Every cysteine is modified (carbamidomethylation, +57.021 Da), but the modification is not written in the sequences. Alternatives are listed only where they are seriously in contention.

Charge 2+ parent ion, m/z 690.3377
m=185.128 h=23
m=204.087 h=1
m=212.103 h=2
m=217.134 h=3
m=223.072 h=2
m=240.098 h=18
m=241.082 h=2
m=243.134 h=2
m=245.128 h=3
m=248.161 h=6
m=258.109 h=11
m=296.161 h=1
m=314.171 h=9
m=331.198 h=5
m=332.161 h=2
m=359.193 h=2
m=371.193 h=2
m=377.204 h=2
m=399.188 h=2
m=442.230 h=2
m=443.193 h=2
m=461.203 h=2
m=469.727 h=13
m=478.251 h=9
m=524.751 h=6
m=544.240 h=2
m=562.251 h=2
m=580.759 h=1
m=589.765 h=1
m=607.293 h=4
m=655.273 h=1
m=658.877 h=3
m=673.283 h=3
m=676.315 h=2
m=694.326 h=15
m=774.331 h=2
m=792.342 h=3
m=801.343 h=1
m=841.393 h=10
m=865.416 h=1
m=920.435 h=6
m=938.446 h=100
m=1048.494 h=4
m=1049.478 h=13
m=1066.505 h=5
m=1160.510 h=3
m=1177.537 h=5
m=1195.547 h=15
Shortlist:
1. AIEQPFSETETK	confident, 99%
PTMs: none
Precursor mass error: -0.6 ppm
Intensity explained: 89%
Bonds covered: 9 of 11
Protein match: Mitochondrial intermembrane space import and assembly protein 40 (CTHT_0064920, G0SG38)
Protein positions: 139-150
Neutral mass: 1378.661 Da
Peak annotations:
m=185.128 h=23 "b2"
m=204.087 h=1 "unassigned"
m=212.103 h=2 "unassigned"
m=217.134 h=3 "internal PF-CO"
m=223.072 h=2 "unassigned"
m=240.098 h=18 "internal EQ-H2O"
m=241.082 h=2 "unassigned"
m=243.134 h=2 "internal IE"
m=245.128 h=3 "internal PF"
m=248.161 h=6 "y2"
m=258.109 h=11 "internal EQ"
m=296.161 h=1 "b3-H2O"
m=314.171 h=9 "b3"
m=331.198 h=5 "unassigned"
m=332.161 h=2 "internal PFS"
m=359.193 h=2 "y3-H2O"
m=371.193 h=2 "internal IEQ"
m=377.204 h=2 "y3"
m=399.188 h=2 "unassigned"
m=442.230 h=2 "b4"
m=443.193 h=2 "unassigned"
m=461.203 h=2 "internal PFSE"
m=469.727 h=13 "y8++"
m=478.251 h=9 "y4"
m=524.751 h=6 "y9-H2O++"
m=544.240 h=2 "unassigned"
m=562.251 h=2 "internal PFSET"
m=580.759 h=1 "unassigned"
m=589.765 h=1 "y10-NH3++"
m=607.293 h=4 "y5"
m=655.273 h=1 "unassigned"
m=658.877 h=3 "unassigned"
m=673.283 h=3 "unassigned"
m=676.315 h=2 "y6-H2O"
m=694.326 h=15 "y6"
m=774.331 h=2 "unassigned"
m=792.342 h=3 "unassigned"
m=801.343 h=1 "unassigned"
m=841.393 h=10 "y7"
m=865.416 h=1 "unassigned"
m=920.435 h=6 "y8-H2O"
m=938.446 h=100 "y8"
m=1048.494 h=4 "y9-H2O"
m=1049.478 h=13 "y9-NH3"
m=1066.505 h=5 "y9"
m=1160.510 h=3 "unassigned"
m=1177.537 h=5 "y10-H2O"
m=1195.547 h=15 "y10"

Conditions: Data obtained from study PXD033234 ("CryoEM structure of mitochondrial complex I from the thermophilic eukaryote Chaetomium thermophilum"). The biological material was derived from Thermochaetoides thermophila. Conditions of this sample: material: purified mitochondrial complex I. Enzymatic digestion was performed using trypsin. The peptide ions were fragmented by HCD; the mass spectrometer was Orbitrap Fusion Lumos.